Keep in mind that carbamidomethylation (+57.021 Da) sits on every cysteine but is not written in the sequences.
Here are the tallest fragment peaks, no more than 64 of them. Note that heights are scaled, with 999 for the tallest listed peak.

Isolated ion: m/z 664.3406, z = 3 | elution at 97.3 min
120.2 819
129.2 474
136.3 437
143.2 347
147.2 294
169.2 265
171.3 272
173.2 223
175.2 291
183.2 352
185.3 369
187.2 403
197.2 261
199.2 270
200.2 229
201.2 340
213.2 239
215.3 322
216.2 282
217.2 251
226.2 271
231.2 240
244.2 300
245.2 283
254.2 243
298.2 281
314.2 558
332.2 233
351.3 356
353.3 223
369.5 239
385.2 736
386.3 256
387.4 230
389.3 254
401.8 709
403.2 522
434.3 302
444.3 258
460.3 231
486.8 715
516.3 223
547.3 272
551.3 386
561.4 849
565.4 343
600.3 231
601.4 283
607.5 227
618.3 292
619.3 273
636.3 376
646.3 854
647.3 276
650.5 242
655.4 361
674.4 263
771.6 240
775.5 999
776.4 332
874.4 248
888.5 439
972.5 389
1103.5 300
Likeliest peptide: [Delta:H(2)C(2)]-FGAM[Oxidation]THDLGMLTLPIGFK
Certainty: 0.70
Also possible: none of these 0.30
Observed mass: 1990.000 Da
Fragment matches: 147.2: y1 | 351.3: y3 | 561.4: y5 | 674.4: y6 | 775.5: y7 | 888.5: y8 | 231.2: b2 | 401.8: b7^2 | 972.5: b9 | 486.8: b9^2 | 1103.5: b10 | 129.2: y1-18 | 213.2: b2-18 | 650.5: b12-18^2 | 120.2: imm(F) | 776.4: y7 M+1

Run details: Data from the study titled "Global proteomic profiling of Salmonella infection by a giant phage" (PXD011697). The analysed material came from Salmonella phage SPN3US. The proteins were cleaved with trypsin. The peptides were measured on Orbitrap Fusion Lumos. Low-resolution MS/MS; allow 0.5 m/z on fragment masses.